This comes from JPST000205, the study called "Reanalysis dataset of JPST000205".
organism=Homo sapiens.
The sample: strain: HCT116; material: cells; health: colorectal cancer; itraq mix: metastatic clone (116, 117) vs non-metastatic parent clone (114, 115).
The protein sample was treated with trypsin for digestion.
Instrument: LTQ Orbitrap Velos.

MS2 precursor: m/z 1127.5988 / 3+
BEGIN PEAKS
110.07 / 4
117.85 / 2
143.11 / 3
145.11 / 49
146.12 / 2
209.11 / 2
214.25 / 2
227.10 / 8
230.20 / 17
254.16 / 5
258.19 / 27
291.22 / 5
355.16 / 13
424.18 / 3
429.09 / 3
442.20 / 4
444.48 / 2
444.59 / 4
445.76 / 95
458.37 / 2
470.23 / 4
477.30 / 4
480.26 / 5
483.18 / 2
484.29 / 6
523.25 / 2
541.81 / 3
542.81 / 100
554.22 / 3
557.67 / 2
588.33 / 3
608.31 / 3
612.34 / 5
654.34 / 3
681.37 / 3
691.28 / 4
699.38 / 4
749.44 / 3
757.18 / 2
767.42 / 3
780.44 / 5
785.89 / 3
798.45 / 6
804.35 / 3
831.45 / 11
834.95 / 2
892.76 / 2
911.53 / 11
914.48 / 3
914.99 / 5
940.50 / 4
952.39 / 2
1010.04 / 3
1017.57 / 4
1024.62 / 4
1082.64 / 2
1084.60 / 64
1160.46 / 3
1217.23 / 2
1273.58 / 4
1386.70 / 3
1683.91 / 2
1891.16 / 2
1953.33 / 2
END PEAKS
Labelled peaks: 291.22 y1+, 477.30 y2+, 831.45 y5+, 1084.60 y7+, 542.81 y7++, 258.19 b1+, 484.29 b3+, 612.34 b4+, 699.38 b5+, 798.45 b6+, 911.53 b7+, 1024.62 b8+, 588.33 y3-NH3+, 681.37 b5-H2O+, 780.44 b6-H2O+, 230.20 a1+, 227.10 internal PE, 254.16 internal PR, 355.16 internal PEQ, 442.20 internal PEQS, 470.23 internal PTGVD, 483.18 internal C(cam)AHN, 608.31 internal PRPEQ, 110.07 immonium H
Ranking: {"(itraq4)-IPEQSVLLLHAC(cam)AHNPTGVDPRPEQWK(itraq4)": "good, 90%"}
Calculated mass: 3379.7703 Da
Precursor mass error: +1.3 ppm
Bonds covered: 11 of 26
Species: Homo sapiens
Precursor neutral mass: 3379.775 Da